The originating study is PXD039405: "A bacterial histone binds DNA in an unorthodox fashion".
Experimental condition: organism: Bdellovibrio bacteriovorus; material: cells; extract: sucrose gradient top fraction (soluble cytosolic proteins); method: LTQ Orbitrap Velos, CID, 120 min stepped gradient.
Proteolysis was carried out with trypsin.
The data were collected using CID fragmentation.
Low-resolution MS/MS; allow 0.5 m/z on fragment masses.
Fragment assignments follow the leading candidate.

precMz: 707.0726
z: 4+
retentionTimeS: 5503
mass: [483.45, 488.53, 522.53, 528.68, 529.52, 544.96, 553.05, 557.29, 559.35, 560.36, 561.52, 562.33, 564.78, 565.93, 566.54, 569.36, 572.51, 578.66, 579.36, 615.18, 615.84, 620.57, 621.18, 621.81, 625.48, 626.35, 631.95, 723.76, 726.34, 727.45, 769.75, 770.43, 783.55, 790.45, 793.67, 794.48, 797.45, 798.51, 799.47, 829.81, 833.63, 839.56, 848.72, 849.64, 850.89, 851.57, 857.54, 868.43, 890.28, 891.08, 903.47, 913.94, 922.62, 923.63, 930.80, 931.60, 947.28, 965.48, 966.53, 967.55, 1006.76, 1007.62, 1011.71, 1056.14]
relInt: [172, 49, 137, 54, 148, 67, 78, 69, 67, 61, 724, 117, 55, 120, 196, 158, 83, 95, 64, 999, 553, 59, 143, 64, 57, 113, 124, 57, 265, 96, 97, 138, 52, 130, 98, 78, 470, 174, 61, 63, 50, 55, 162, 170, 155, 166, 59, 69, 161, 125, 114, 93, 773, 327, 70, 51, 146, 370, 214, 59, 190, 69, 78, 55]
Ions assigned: 569.36 is y5; 797.45 is y7 +VE; 868.43 is y8 +A; 965.48 is y9 +P; 483.45 is y9²⁺; 947.28 is y16²⁺; 631.95 is y16³⁺; 1011.71 is y17²⁺ +E; 857.54 is b13²⁺; 621.18 is b14³⁺ +M[+15.9949]; 798.51 is y7 iso1; 966.53 is y9 iso1
Possible identities:
1. QM[+15.9949]DQWVELNRHEMM[+15.9949]PAVEASTYK (confidence 0.60)
2. QM[+15.9949]DQWVELNRHEM[+15.9949]MPAVEASTYK (confidence 0.30)
3. QMDQWVELNRHEM[+15.9949]M[+15.9949]PAVEASTYK (confidence 0.10)
Protein match: Uncharacterized protein (B9G79_08850, A0A1Z3NDB6)
Residues: 65-87
Neutral mass: 2824.261 Da